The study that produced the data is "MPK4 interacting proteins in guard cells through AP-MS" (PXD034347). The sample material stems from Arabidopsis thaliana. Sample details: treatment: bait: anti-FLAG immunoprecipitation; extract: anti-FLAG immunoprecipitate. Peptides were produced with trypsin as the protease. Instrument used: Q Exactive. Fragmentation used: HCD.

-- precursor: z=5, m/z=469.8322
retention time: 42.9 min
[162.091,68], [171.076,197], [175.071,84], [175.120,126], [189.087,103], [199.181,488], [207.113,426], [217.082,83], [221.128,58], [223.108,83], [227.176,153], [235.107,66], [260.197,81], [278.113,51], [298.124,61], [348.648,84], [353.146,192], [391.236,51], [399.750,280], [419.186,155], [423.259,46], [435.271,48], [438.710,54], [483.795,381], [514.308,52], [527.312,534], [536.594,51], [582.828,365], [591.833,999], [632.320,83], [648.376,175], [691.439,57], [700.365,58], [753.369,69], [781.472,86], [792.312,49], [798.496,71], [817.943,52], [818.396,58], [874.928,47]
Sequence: TDSFSC[+71.0371]NVRHEGLKNYYLK, doubtful
Peak assignments: 189.087 a2 | 217.082 b2 | 260.197 y2 | 423.259 y3 | 632.320 y15+++ | 700.365 y5